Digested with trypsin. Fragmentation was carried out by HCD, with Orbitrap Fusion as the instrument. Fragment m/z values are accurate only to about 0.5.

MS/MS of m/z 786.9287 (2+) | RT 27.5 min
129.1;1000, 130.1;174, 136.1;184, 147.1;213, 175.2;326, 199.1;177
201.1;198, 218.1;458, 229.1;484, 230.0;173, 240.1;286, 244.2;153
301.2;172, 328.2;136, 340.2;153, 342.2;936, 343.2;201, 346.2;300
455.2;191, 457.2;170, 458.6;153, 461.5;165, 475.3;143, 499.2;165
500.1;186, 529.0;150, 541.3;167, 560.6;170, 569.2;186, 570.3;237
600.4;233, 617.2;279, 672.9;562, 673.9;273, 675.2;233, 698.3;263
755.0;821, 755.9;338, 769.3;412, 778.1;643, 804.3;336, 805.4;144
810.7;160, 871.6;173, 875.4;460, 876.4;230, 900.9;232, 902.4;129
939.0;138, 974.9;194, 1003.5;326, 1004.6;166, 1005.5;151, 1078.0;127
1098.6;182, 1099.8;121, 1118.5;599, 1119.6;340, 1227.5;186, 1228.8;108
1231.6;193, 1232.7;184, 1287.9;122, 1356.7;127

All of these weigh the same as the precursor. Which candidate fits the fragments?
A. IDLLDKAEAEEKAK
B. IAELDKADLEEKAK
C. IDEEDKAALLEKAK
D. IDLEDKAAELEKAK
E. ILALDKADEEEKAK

The answer is A.

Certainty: near certain
Peak annotations:
- 129.1: y1-H2O
- 342.2: b3
- 778.1: p-H2O++
- 1118.5: y10
- 672.9: y12++
- 229.1: b2
- 875.4: y8
- 218.1: y2
- 769.3: b7
- 1119.6: y10 13C
- 804.3: y7
- 1003.5: y9
- 346.2: y3
- 698.3: b6
- 570.3: b5
- 675.2: y6
- 876.4: y8 13C
- 147.1: y1
- 201.1: a2 or y2-NH3
- 1231.6: y11
- 455.2: b4
- 1227.5: b11
- 1232.7: y11 13C
- 1098.6: b10
- 457.2: y4-H2O
- 1004.6: y9 13C
- 805.4: y7 13C
- 475.3: y4
- 328.2: y3-H2O